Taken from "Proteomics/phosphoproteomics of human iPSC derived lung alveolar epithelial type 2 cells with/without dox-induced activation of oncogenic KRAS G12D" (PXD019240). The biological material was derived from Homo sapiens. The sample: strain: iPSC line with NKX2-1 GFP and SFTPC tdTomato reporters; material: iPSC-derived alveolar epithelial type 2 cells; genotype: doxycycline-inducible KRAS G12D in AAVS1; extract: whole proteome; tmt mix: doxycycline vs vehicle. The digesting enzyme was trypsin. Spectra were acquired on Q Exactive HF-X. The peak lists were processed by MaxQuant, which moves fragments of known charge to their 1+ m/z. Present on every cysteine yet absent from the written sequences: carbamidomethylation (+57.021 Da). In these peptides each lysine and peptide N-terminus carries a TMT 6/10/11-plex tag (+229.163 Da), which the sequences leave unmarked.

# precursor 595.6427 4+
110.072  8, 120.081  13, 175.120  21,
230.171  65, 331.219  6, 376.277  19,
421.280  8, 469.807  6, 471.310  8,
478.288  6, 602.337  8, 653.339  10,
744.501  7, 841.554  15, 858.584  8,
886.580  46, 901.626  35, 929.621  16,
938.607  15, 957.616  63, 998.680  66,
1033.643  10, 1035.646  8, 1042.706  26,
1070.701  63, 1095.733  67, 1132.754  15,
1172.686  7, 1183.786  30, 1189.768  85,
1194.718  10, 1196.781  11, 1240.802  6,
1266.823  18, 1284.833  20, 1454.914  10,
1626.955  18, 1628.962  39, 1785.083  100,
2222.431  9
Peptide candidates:
* GKLEAIITPPPAKK (0.99)
Modified residues: only the fixed ones | Formula: C100[13C]16H199N21[15N]4O26 | Theoretical neutral mass: 2378.5436 Da | Mass error: -0.8 ppm | Explained intensity: 55% | Bond coverage: 8 of 13 | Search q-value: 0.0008 | Protein: Core histone macro-H2A.1 (MACROH2A1, O75367) | Position in protein: 122-135 | Taxon: Homo sapiens | Observed mass: 2378.542 Da
Interpreted peaks: y1 at 376.28, y4 at 901.63, y5 at 998.68, y6 at 1095.73, y7 at 1196.78, b4 at 886.58, b5 at 957.62, b6 at 1070.70, b7 at 1183.79, b8 at 1284.83, b8-18 at 1266.82, a4 at 858.58, a5 at 929.62, a6 at 1042.71, cleaved tag at 230.17